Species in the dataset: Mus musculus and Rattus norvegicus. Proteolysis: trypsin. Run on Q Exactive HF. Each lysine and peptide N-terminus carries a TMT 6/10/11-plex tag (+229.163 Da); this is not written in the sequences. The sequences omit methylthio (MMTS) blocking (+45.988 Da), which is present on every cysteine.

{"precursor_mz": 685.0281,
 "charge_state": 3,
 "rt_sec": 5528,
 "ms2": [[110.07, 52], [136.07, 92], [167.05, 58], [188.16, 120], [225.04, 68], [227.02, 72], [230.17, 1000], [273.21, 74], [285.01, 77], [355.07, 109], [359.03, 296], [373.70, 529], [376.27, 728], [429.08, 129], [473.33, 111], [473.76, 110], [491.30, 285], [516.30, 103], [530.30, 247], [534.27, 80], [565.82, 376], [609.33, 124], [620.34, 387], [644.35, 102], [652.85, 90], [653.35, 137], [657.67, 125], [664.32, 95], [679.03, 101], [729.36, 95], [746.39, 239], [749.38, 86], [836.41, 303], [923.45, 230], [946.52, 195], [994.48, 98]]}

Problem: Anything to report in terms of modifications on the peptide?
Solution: None.

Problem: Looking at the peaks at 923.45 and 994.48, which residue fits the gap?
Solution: Subtraction gives 71.03, which matches the residue mass of alanine (A) (71.04).

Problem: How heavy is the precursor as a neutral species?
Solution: Neutral mass = 3 × (m/z − 1.00728) = 2052.062 Da.

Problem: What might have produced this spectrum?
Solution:
1. RASSDLSIASSEEDK, 99%

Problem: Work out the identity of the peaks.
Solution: 230.17 -> intact tag | 376.27 -> y1 | 373.70 -> b5^2 | 620.34 -> y3 | 565.82 -> b9^2 | 836.41 -> y5 | 491.30 -> y2 | 530.30 -> b8^2 | 746.39 -> b5 | 923.45 -> y6 | 946.52 -> b7 | 653.35 -> b11^2 M+1 | 609.33 -> b10^2 | 473.76 -> b7^2 | 679.03 -> precursor-H2O^3 | 994.48 -> y7 | 729.36 -> b5-NH3 | 652.85 -> b11^2 | 749.38 -> y4

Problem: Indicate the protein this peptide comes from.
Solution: STE20-like serine/threonine-protein kinase (Slk, O54988, Mus musculus), residues 338 to 352 (not unique: other genes encoding it, 1).

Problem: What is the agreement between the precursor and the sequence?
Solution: Computed m/z 685.0320, giving -5.6 ppm error.

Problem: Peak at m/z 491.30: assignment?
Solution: For m/z 491.30, the assignment is y2: the last 2 residues (DK), charge 1+.

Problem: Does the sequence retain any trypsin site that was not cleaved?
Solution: Missed sites: 1, after R1.